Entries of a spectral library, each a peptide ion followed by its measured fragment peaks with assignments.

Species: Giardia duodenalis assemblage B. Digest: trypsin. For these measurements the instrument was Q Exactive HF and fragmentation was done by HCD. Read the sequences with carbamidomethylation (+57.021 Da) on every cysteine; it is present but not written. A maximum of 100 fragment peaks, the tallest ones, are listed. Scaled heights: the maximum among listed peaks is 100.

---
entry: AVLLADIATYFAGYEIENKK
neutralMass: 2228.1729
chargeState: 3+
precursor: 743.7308
data:
  - [157.134, 7.6, "int(LA-CO)"]
  - [159.091, 6.6]
  - [171.113, 100.0, "b2"]
  - [173.093, 6.9, "int(AT)"]
  - [173.128, 15.4]
  - [175.119, 6.5]
  - [185.127, 14.0, "int(LA)"]
  - [185.165, 9.9, "int(VL-CO)"]
  - [199.181, 50.6, "int(LL-CO)"]
  - [201.123, 33.1, "int(DI-CO)"]
  - [207.113, 7.2]
  - [211.144, 4.3]
  - [213.160, 8.9, "int(VL)"]
  - [215.139, 6.6]
  - [226.118, 4.2]
  - [227.175, 33.4, "int(LL)"]
  - [229.093, 9.3]
  - [229.118, 15.3, "int(DI)"]
  - [235.108, 5.9]
  - [237.123, 5.2, "int(TY-CO)"]
  - [239.175, 21.0]
  - [242.149, 6.3]
  - [243.138, 3.8]
  - [244.166, 7.6]
  - [254.150, 4.2]
  - [256.165, 3.6]
  - [265.118, 6.6, "int(TY)"]
  - [268.165, 8.5, "int(IAT-H2O)"]
  - [272.161, 4.4]
  - [283.142, 5.3]
  - [284.197, 68.9, "b3"]
  - [286.176, 5.9, "int(IAT)"]
  - [298.212, 9.2, "int(LLA)"]
  - [299.061, 8.2]
  - [300.155, 44.5, "int(LAD)"]
  - [300.192, 15.5]
  - [301.060, 5.0]
  - [302.315, 12.2]
  - [302.357, 4.8]
  - [318.146, 6.5]
  - [327.241, 3.5]
  - [342.174, 6.8]
  - [350.130, 3.6]
  - [355.233, 7.7]
  - [367.233, 5.4]
  - [369.289, 4.8, "a4"]
  - [371.189, 13.9]
  - [383.193, 10.0]
  - [385.245, 10.0]
  - [389.252, 17.6, "y3"]
  - [397.280, 9.0, "b4"]
  - [401.202, 5.0, "int(DIAT)"]
  - [412.187, 3.5, "int(TYF)"]
  - [413.237, 19.0, "int(LLAD)"]
  - [433.171, 3.7]
  - [454.230, 10.3]
  - [466.304, 4.8]
  - [472.239, 7.0]
  - [498.332, 3.7]
  - [500.284, 4.2, "y4-H2O"]
  - [518.294, 16.2, "y4"]
  - [546.258, 6.2]
  - [617.292, 8.9]
  - [631.378, 16.7, "y5"]
  - [632.373, 4.8]
  - [681.322, 4.7]
  - [710.370, 4.1]
  - [730.378, 5.0]
  - [731.861, 6.1, "y12++"]
  - [760.414, 10.4, "y6"]
  - [761.427, 3.7]
  - [767.376, 7.4, "y13++"]
  - [782.370, 4.2]
  - [814.445, 6.4]
  - [815.441, 7.8]
  - [832.428, 4.7]
  - [881.437, 7.2, "y15++"]
  - [886.492, 5.3]
  - [889.447, 18.3]
  - [890.466, 6.5]
  - [916.958, 12.0, "y16++"]
  - [923.480, 9.5, "y7"]
  - [963.484, 3.8, "y8-NH3"]
  - [980.504, 52.8, "y8"]
  - [1000.502, 4.9]
  - [1001.515, 7.1]
  - [1002.534, 15.1]
  - [1034.521, 4.7, "y9-NH3"]
  - [1051.543, 42.7, "y9"]
  - [1073.570, 17.2]
  - [1099.575, 4.3]
  - [1101.576, 3.9]
  - [1181.592, 4.7, "y10-NH3"]
  - [1186.641, 4.9]
  - [1198.610, 56.8, "y10"]
  - [1361.674, 37.6, "y11"]
  - [1462.721, 30.9, "y12"]
  - [1463.702, 17.3]
  - [1533.756, 25.5, "y13"]
  - [1646.811, 3.5]
Probability: 99%

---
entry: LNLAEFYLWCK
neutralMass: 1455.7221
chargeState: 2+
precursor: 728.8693
data:
  - [101.071, 1.4]
  - [104.053, 2.1]
  - [110.072, 3.7]
  - [120.081, 13.4, "F immonium"]
  - [129.103, 6.6, "y1-H2O"]
  - [130.065, 2.1]
  - [130.086, 4.4, "y1-NH3"]
  - [133.043, 1.6, "C(cam) immonium"]
  - [136.076, 11.3, "Y immonium"]
  - [141.102, 3.1]
  - [143.118, 1.5]
  - [147.113, 6.5, "y1"]
  - [155.118, 2.3]
  - [157.134, 4.1, "int(LA-CO)"]
  - [159.092, 8.4, "W immonium"]
  - [166.086, 1.7]
  - [173.129, 1.3]
  - [175.119, 4.9]
  - [183.113, 16.7]
  - [185.129, 5.5, "int(LA)"]
  - [187.087, 1.5]
  - [187.106, 1.3]
  - [187.144, 2.9]
  - [200.139, 19.9, "a2"]
  - [201.087, 3.4, "int(AE)"]
  - [201.123, 1.4]
  - [211.108, 16.0, "b2-NH3"]
  - [211.144, 1.6]
  - [215.139, 2.7]
  - [215.935, 8.1]
  - [226.120, 1.3]
  - [227.175, 1.4]
  - [228.134, 100.0, "b2"]
  - [249.124, 1.9, "int(EF-CO)"]
  - [251.150, 1.5]
  - [254.149, 2.6]
  - [272.106, 1.2]
  - [277.118, 2.1, "int(EF)"]
  - [277.155, 1.8, "int(YL)"]
  - [282.146, 1.7]
  - [283.144, 2.1, "int(FY-CO)"]
  - [289.132, 3.4, "y2-H2O"]
  - [290.117, 2.2, "y2-NH3"]
  - [296.197, 8.6]
  - [299.171, 6.4, "int(NLA)"]
  - [302.345, 2.5]
  - [307.143, 34.9, "y2"]
  - [311.140, 4.9, "int(FY)"]
  - [313.223, 1.4, "a3"]
  - [314.171, 2.8, "int(LAE)"]
  - [319.125, 2.2, "int(WC-CO)"]
  - [322.211, 3.3]
  - [323.209, 1.9, "b3-H2O"]
  - [324.192, 2.2, "b3-NH3"]
  - [327.168, 2.0]
  - [341.219, 18.9, "b3"]
  - [347.116, 7.4, "int(WC)"]
  - [348.157, 3.9, "int(AEF)"]
  - [367.234, 11.2]
  - [384.260, 1.3, "a4"]
  - [395.229, 3.3, "b4-NH3"]
  - [411.186, 1.8]
  - [412.256, 2.5, "b4"]
  - [422.173, 2.8, "int(EFY-H2O)"]
  - [424.222, 4.3, "int(FYL)"]
  - [428.215, 2.6, "int(NLAE)"]
  - [429.212, 1.3]
  - [440.181, 3.8, "int(EFY)"]
  - [460.201, 1.9, "int(LWC)"]
  - [475.210, 1.3, "y3-H2O"]
  - [482.308, 1.4]
  - [493.223, 35.0, "y3"]
  - [496.277, 1.7]
  - [511.219, 3.0, "int(AEFY)"]
  - [535.255, 1.9]
  - [553.264, 3.4, "int(EFYL)"]
  - [579.278, 1.6]
  - [582.305, 1.2]
  - [596.307, 2.2]
  - [606.307, 16.7, "y4"]
  - [610.302, 1.6, "int(FYLW)"]
  - [624.302, 5.2]
  - [673.361, 1.5]
  - [721.332, 2.7]
  - [737.382, 1.9]
  - [739.342, 1.9]
  - [750.875, 1.7]
  - [769.368, 13.7, "y5"]
  - [786.456, 1.2]
  - [810.380, 2.1]
  - [851.429, 1.4, "b7"]
  - [916.441, 15.5, "y6"]
  - [997.570, 2.0]
  - [1027.469, 3.2, "y7-H2O"]
  - [1045.479, 17.9, "y7"]
  - [1116.519, 23.4, "y8"]
  - [1140.656, 1.3]
  - [1201.601, 1.9]
  - [1229.603, 10.3, "y9"]
  - [1343.635, 2.4, "y10"]
Probability: 99%